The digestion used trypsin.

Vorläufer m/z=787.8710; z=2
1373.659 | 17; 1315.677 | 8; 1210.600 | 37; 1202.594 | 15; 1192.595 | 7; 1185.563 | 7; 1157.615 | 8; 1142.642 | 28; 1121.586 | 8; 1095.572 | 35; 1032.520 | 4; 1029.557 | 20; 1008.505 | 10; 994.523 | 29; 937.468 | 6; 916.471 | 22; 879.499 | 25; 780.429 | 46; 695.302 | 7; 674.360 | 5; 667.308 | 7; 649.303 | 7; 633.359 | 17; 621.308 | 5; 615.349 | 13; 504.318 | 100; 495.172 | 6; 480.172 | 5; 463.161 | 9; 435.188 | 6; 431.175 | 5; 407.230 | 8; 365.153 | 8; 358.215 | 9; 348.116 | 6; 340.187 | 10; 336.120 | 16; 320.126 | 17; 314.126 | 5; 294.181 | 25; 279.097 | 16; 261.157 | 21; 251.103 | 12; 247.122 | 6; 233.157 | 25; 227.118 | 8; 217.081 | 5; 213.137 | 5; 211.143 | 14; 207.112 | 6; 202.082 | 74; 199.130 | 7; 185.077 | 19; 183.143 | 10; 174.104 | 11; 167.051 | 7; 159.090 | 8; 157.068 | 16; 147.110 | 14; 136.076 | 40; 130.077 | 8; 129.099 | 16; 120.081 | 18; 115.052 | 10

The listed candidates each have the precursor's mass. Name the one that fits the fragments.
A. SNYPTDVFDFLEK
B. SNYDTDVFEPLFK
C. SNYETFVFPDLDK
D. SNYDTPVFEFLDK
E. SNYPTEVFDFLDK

The answer is B. Counting the matched b and y ions gives 4 for A, 12 for B, 4 for C, 7 for D and 4 for E.

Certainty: 0.99
Peak labels: 120.081: imm. F | 136.076: imm. Y | 147.110: y1 | 202.082: b2 | 211.143: int(PL) | 217.081: int(DT) | 251.103: int(YD-CO) | 279.097: int(YD) | 294.181: y2 | 340.187: int(EPL) | 348.116: b3-NH3 | 358.215: int(PLF) | 431.175: int(DTDV) | 480.172: b4 | 495.172: int(YDTD) | 504.318: y4 | 615.349: y5-H2O | 633.359: y5 | 780.429: y6 | 879.499: y7 | 994.523: y8 | 1095.572: y9 | 1192.595: y10-H2O | 1210.600: y10 | 1373.659: y11